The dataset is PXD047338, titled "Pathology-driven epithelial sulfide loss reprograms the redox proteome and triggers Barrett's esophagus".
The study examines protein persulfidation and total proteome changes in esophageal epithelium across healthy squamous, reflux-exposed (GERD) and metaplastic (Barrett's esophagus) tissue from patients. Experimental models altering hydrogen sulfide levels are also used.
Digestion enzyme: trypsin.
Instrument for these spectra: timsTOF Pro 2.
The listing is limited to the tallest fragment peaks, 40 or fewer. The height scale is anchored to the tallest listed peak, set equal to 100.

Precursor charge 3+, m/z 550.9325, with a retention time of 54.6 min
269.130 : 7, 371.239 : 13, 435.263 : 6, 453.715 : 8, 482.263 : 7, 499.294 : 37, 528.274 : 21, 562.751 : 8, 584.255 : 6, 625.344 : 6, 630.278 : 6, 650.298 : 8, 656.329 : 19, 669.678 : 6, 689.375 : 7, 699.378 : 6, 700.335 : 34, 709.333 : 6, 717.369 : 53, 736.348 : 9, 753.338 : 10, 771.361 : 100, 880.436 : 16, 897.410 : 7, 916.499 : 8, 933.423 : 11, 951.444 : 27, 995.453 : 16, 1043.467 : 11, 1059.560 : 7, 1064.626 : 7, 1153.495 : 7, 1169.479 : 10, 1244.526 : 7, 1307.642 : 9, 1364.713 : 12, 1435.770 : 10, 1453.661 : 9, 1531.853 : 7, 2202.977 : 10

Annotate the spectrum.
y(3) at 371.239, y(4)-17 at 482.263, y(4) at 499.294, b(4) at 528.274, b(5) at 656.329, y(5)-17 at 700.335, y(5) at 717.369, b(6)-18 at 753.338, b(6) at 771.361, y(6) at 880.436, y(7) at 995.453

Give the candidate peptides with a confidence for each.
* ERIEQDYW[Dioxidation]QVPR (probable)

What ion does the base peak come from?
That's b(6) at m/z 771.361, in other words the first 6 residues (ERIEQD), charge 1+.

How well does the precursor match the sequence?
Error in ppm: -2.5 (calculated m/z 550.9339).